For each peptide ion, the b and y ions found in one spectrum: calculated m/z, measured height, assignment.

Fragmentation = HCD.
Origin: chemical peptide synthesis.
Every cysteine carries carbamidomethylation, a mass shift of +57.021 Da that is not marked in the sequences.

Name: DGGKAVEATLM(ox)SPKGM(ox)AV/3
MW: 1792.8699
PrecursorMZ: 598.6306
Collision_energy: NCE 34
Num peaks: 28
118.086 100 y1
173.056 9 b2
189.123 54 y2
230.077 10 b3
309.668 5 y6++
329.164 11 b7++
336.159 4 y3
358.172 27 b4
364.682 12 b8++
415.206 32 b9++
429.209 56 b5
471.748 6 b10++
483.243 11 y9++
521.275 22 y5
528.278 83 b6
545.266 7 b11++
618.328 97 y6
657.320 65 b7
701.356 6 b14++
705.360 92 y7
728.357 71 b8
729.867 20 b15++
803.384 15 b16++
829.405 81 b9
838.903 6 b17++
852.395 56 y8
942.489 22 b10
965.479 7 y9

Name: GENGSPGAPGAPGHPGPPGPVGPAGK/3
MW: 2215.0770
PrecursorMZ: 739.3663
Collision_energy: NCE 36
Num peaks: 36
147.113 4 y1
187.071 23 b2
204.134 18 y2
275.171 3 y3
301.114 7 b3
358.136 6 b4
372.224 22 y4
390.224 3 y9++
429.246 42 y5
438.751 18 y10++
445.168 5 b5
467.261 1 y11++
515.788 13 y12++
528.314 3 y6
584.317 2 y13++
612.828 2 y14++
625.367 13 y7
661.354 29 y15++
670.279 3 b8
682.388 11 y8
696.873 4 y16++
725.383 5 y17++
773.910 55 y18++
779.441 23 y9
809.428 5 y19++
837.939 6 y20++
876.494 47 y10
886.466 20 y21++
933.515 19 y11
1030.568 100 y12
1167.627 3 y13
1224.648 3 y14
1321.701 24 y15
1449.760 3 y17
1546.812 5 y18
1674.871 1 y20

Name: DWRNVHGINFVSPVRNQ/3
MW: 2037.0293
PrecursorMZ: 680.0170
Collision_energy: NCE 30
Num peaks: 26
147.076 48 y1
307.174 7 y5++
350.690 3 y6++
404.696 26 b6++
417.220 2 y3
433.207 79 b7++
458.215 2 b3
489.749 39 b8++
516.289 3 y4
546.770 75 b9++
572.258 3 b4
613.342 43 y5
620.305 49 b10++
669.839 13 b11++
671.326 21 b5
684.363 7 y12++
700.374 100 y6
713.355 6 b12++
799.442 45 y7
808.385 19 b6
865.406 8 b7
946.510 22 y8
978.490 6 b8
1060.553 33 y9
1173.637 4 y10
1230.659 9 y11

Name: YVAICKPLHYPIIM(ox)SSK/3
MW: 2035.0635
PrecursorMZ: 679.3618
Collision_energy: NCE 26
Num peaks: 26
147.113 9 y1
234.145 3 y2
263.139 41 b2
321.177 2 y3
334.176 23 b3
396.220 13 y7++
447.260 4 b4
468.212 4 y4
477.752 5 y8++
541.794 9 b9++
546.281 5 y9++
581.296 5 y5
623.326 10 b10++
651.350 8 y11++
694.380 3 y6
715.397 6 y12++
791.433 56 y7
795.413 32 y13++
851.955 18 y14++
887.473 100 y15++
937.007 8 y16++
954.496 13 y8
1082.582 5 b9
1091.555 6 y9
1245.645 2 b10
1301.692 8 y11

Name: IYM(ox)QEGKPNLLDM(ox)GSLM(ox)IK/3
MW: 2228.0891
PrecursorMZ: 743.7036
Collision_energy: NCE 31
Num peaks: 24
147.113 33 y1
260.197 26 y2
277.155 80 b2
406.206 8 y7++
407.232 24 y3
424.190 54 b3
463.720 6 y8++
520.316 6 y4
539.255 17 b9++
552.249 9 b4
595.797 8 b10++
607.348 20 y5
664.370 70 y6
681.291 16 b5
682.352 35 y12++
774.910 51 y14++
811.405 55 y7
839.431 40 y15++
903.460 50 y16++
926.432 100 y8
976.978 51 y17++
1039.516 40 y9
1152.600 7 y10
1363.696 39 y12